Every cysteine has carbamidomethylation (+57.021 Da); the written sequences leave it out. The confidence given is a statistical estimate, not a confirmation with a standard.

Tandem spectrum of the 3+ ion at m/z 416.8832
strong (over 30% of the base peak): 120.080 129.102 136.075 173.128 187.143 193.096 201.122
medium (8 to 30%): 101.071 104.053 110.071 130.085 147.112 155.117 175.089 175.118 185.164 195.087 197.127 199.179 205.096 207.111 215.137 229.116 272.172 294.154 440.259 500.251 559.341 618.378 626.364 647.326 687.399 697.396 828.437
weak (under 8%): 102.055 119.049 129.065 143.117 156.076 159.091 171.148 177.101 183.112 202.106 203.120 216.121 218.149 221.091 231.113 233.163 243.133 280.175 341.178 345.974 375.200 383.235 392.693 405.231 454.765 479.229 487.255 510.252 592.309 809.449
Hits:
- GYTVMASVGHVK (prob. 99%)
Mods: none
Molecular formula: C55H89N15O16S
Theoretical neutral mass: 1247.6332 Da
Protein: DNA topoisomerase 1 (topA, A0A0K2G8P4)
Protein positions: 24-35
Observed mass: 1247.628 Da
Order not fixed by the main ion series: G1-Y2, T3-V4, S7-V8, H10-V11
Matched peaks:
- 104.053: immonium M
- 110.071: immonium H
- 129.102: y1-H2O
- 130.085: y1-NH3
- 136.075: immonium Y
- 147.112: y1
- 193.096: a2
- 221.091: b2
- 294.154: int VGH
- 383.235: y3
- 440.259: y4
- 626.364: y6
- 697.396: y7
- 828.437: y8

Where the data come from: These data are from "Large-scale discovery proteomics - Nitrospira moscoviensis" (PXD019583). Biological source: Nitrospira moscoviensis. Cleavage enzyme: trypsin. Measured on Q Exactive.